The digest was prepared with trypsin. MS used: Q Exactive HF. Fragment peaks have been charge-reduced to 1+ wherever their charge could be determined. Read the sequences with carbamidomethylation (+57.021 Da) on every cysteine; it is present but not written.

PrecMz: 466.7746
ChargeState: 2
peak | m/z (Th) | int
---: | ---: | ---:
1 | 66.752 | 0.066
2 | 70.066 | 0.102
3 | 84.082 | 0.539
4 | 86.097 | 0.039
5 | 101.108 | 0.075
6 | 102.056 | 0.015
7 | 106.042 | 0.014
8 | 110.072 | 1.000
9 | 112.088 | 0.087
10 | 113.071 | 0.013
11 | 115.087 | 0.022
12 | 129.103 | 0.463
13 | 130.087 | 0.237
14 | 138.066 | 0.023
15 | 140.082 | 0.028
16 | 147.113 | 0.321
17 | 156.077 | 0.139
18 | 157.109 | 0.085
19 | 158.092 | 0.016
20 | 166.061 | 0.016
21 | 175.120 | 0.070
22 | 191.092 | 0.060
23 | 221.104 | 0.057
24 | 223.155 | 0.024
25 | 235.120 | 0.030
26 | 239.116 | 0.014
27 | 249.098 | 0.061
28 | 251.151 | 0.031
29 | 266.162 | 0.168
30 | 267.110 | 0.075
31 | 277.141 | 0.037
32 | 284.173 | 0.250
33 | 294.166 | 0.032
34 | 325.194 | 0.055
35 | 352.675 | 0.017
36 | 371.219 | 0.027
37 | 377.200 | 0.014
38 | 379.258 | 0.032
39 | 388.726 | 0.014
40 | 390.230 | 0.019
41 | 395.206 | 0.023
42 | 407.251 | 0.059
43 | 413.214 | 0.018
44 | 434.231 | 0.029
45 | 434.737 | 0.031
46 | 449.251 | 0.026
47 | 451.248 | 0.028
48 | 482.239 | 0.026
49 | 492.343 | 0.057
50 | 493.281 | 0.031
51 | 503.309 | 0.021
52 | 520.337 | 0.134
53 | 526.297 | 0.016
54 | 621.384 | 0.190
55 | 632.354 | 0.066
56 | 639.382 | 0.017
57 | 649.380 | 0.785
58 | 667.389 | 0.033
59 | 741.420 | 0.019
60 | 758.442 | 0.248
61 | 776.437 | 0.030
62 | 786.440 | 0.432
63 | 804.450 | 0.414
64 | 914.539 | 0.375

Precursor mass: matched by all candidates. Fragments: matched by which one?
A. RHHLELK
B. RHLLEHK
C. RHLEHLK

The answer is B, RHLLEHK.

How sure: very high
Peak identities: 110.072 [immonium H], 649.380 [b5], 84.082 [immonium K-NH3], 129.103 [y1-H2O], 786.440 [b6], 147.113 [y1], 284.173 [y2], 758.442 [a6], 130.087 [y1-NH3], 621.384 [a5], 266.162 [y2-H2O], 520.337 [b4], 112.088 [immonium R-NH3], 267.110 [int(EH)], 101.108 [immonium K], 632.354 [b5-NH3], 249.098 [int(EH-H2O)], 407.251 [b3], 492.343 [a4], 325.194 [b5^2], 86.097 [immonium L/I], 277.141 [b2-NH3], 294.166 [b2], 379.258 [a3], 493.281 [int(HLLE)], 251.151 [int(HL)], 776.437 [y6], 223.155 [int(HL-CO)], 395.206 [y3-H2O], 503.309 [b4-NH3], 390.230 [b3-NH3], 413.214 [y3], 639.382 [y5], 526.297 [y4], 102.056 [immonium E], 239.116 [int(EH-CO)], 388.726 [y6^2]